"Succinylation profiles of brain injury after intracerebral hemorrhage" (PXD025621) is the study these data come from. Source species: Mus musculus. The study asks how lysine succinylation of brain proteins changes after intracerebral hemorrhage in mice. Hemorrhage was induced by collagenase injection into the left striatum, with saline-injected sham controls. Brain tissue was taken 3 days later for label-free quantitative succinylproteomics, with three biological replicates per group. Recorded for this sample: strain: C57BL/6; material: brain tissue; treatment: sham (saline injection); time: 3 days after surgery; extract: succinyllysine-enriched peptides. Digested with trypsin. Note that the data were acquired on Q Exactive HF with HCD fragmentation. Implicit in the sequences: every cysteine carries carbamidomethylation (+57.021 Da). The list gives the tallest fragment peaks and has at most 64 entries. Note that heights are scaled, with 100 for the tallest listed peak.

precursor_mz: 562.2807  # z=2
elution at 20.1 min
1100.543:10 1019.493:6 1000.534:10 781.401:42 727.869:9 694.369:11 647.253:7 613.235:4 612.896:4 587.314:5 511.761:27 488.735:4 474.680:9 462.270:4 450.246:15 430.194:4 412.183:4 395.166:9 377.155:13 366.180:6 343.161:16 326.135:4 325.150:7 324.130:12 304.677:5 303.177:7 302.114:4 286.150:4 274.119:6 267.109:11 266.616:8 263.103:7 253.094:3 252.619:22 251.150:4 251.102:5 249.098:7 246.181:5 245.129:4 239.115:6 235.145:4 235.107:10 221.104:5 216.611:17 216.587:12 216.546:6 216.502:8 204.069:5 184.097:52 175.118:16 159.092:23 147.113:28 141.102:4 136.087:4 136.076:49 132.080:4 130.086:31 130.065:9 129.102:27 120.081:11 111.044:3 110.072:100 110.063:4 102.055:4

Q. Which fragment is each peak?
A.
175.118: y1 +R
303.177: y2 +Q
450.246: y3 +F
694.369: y5 +ML
781.401: y6 +S
343.161: b2 +NK[Succinyl]
430.194: b3 +S
286.150: y2-NH3
325.150: b2-H2O
326.135: b2-NH3
412.183: b3-H2O
120.081: Imm-F

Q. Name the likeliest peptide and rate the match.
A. NK[Succinyl]SMLFQR
Certainty: very strong
Lower-ranked matches: n/a

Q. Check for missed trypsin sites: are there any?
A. Missed sites: 0.

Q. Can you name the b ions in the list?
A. b2 and b3.

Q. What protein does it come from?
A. NADH dehydrogenase [ubiquinone] 1 beta subcomplex subunit 1 (Ndufb1, P0DN34), residues 39 to 46.

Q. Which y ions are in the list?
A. y1, y2, y3, y5 and y6.